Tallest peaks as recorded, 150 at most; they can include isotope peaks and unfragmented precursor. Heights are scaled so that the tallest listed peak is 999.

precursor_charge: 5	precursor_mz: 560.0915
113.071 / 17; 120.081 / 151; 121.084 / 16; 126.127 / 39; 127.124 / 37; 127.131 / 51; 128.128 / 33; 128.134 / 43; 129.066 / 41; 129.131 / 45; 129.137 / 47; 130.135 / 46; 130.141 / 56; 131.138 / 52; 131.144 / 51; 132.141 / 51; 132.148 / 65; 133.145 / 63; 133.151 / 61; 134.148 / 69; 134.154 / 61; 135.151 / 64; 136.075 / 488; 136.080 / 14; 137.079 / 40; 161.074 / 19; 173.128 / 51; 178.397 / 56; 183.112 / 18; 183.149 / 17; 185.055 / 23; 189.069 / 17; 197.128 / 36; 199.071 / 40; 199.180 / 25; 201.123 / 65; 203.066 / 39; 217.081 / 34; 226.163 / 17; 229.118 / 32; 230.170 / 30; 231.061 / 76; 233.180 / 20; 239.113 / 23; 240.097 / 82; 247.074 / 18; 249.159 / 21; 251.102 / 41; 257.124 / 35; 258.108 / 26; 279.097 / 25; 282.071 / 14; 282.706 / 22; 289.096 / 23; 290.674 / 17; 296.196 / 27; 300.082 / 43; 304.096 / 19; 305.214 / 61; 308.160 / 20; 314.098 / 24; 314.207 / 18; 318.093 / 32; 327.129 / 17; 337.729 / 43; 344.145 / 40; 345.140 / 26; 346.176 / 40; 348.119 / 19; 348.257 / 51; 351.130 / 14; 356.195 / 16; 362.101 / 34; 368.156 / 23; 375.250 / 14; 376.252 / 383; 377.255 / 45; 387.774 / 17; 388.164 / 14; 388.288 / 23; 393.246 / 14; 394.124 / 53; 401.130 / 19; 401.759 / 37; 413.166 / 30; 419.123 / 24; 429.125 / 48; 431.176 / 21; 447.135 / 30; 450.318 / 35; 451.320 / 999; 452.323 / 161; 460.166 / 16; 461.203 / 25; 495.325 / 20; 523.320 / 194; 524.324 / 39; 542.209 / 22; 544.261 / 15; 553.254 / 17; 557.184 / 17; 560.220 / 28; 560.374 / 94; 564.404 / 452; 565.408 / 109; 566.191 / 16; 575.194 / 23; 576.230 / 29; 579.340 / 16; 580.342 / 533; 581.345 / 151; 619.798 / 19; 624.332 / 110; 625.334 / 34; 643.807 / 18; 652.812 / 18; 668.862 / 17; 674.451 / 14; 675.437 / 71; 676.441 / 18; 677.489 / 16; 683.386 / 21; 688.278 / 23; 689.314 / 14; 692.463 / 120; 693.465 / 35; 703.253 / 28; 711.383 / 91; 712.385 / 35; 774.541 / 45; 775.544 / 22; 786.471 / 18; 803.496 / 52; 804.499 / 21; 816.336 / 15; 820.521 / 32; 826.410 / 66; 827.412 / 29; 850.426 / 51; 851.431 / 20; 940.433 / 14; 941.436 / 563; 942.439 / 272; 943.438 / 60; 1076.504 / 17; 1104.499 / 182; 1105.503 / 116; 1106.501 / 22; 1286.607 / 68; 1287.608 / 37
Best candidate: (tmtpro)-AFGMDDYLSLLDDSEQQIK(tmtpro)
Estimated probability: 99%
Next best: none close
PTMs: a TMTpro tag on the N-terminus and a TMTpro tag on K19; Molecular formula: C111[13C]14H196N24[15N]4O41S; Intensity explained: 83%; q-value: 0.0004; Organism: Saccharomyces cerevisiae; Observed mass: 2795.421 Da
Ion assignments: 120.081 immonium F; 121.084 immonium F iso1; 126.127 reporter; 127.124 reporter; 127.131 reporter; 128.128 reporter; 128.134 reporter; 129.131 reporter; 129.137 reporter; 130.135 reporter; 130.141 reporter; 131.138 reporter; 131.144 reporter; 132.141 reporter; 132.148 reporter; 133.145 reporter; 133.151 reporter; 134.148 reporter; 134.154 reporter; 135.151 reporter; 136.075 immonium Y; 137.079 immonium Y iso1; 161.074 GM-CO internal; 173.128 LS-CO internal; 183.112 LS-H2O internal; 185.055 DS-H2O internal; 189.069 GM internal; 199.071 SE-H2O internal; 201.123 LS internal; 203.066 DS internal; 217.081 SE internal; 226.163 y1²⁺; 229.118 LD internal; 231.061 DD internal; 240.097 EQ-H2O internal; 247.074 MD internal; 251.102 DY-CO internal; 257.124 QQ internal; 258.108 EQ internal; 279.097 DY internal; 282.706 y2²⁺; 296.196 LSL-H2O internal; 300.082 DDS-H2O internal; 304.096 GMD internal; 305.214 intact tag; 314.207 LSL internal; 318.093 DDS internal; 327.129 SEQ-H2O internal; 344.145 LDD internal; 345.140 SEQ internal; 348.257 a1; 362.101 MDD internal; 376.252 b1; 377.255 b1 iso1; 394.124 DDY internal; 419.123 GMDD internal; 431.176 LDDS internal; 447.135 DDSE internal; 451.320 y1; 452.323 y1 iso1; 460.166 DSEQ internal; 495.325 a2; 523.320 b2; 524.324 b2 iso1; 564.404 y2; 565.408 y2 iso1; 580.342 b3; 581.345 b3 iso1; 674.451 y3-H2O; 675.437 y3-NH3; 676.441 y3-NH3 iso1; 683.386 a4; 692.463 y3; 693.465 y3 iso1; 711.383 b4; 712.385 b4 iso1; 803.496 y4-NH3; 804.499 y4-NH3 iso1; 820.521 y4; 826.410 b5; 827.412 b5 iso1; 941.436 b6; 942.439 b6 iso1; 943.438 b6 iso2; 1076.504 a7; 1104.499 b7; 1105.503 b7 iso1; 1106.501 b7 iso2; 1286.607 b9-H2O; 1287.608 b9-H2O iso1

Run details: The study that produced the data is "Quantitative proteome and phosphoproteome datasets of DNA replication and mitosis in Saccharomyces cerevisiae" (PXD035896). Organism of origin: Saccharomyces cerevisiae. Sample conditions: strain: W303; material: cells; genotype: wild type; medium: YEPD (yeast extract, peptone, glucose); method: TMT isobaric labelling. Cleavage enzyme: trypsin. The fragmentation method was HCD.